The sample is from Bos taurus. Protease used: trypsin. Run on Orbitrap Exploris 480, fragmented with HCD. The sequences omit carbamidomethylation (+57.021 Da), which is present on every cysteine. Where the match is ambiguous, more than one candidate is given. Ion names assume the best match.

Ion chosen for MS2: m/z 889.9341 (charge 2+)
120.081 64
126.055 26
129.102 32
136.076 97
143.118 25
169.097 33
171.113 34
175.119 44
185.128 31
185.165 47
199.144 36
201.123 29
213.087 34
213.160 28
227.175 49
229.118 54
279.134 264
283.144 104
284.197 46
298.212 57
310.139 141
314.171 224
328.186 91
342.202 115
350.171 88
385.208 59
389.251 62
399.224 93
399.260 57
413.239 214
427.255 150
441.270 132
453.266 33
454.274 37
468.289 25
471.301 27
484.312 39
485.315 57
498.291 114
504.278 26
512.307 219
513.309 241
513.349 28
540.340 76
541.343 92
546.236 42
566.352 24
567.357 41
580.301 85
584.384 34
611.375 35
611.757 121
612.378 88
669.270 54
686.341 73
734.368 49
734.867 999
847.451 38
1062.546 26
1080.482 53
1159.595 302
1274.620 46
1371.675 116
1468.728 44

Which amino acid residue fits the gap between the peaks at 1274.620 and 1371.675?
Difference 97.055, in line with proline (P) (residue mass 97.053).

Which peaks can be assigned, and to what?
ion	m/z
immonium F	120.081
immonium Y	136.076
y1	175.119
a2	283.144
int PPD	310.139
y3	389.251
y4	504.278
y10++	580.301
y12++	686.341
y6	734.368
y13++	734.867
y7	847.451
y9	1062.546
y10	1159.595
y11	1274.620
y12	1371.675
y13	1468.728

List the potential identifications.
FYPPDPSQLTEDITR [firm, 99%]

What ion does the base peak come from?
The peak at m/z 734.867 comes from y13++, that is, the last 13 residues (PPDPSQLTEDITR), charge 2+.

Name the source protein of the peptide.
Protein 4.1 (EPB41L2, A0A3Q1LWK1), residues 284 to 298.